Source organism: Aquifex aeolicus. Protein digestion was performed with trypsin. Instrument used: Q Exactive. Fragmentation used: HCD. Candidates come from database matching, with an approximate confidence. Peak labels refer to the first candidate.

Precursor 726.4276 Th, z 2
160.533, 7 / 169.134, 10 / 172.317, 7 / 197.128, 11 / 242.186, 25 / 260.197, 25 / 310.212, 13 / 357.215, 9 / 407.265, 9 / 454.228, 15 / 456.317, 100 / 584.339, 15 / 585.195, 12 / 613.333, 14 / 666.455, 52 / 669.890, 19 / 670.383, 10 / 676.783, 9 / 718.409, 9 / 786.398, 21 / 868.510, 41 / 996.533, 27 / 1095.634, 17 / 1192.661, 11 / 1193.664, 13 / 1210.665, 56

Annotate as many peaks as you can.
y(2) +LK 260.197; y(4) +PV 456.317; y(6) +PI 666.455; y(8) +SD 868.510; y(10) +NL 1095.634; y(11) +D 1210.665; y(12)++ +K 669.890; b(2) +LK 242.186; b(3) +D 357.215; b(5) +NL 584.339; b(7) +SD 786.398; b(9) +PI 996.533; b(11) +PV 1192.661; b(4)-NH3 454.228; int(PV-CO) 169.134; int(PV) 197.128; int(IPV) 310.212; int(PIPV) 407.265; b(11) isotope 1193.664

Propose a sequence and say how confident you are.
LKDNLSDPIPVLK (firm, 99%)

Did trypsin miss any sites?
Yes: after K2 (1 in all).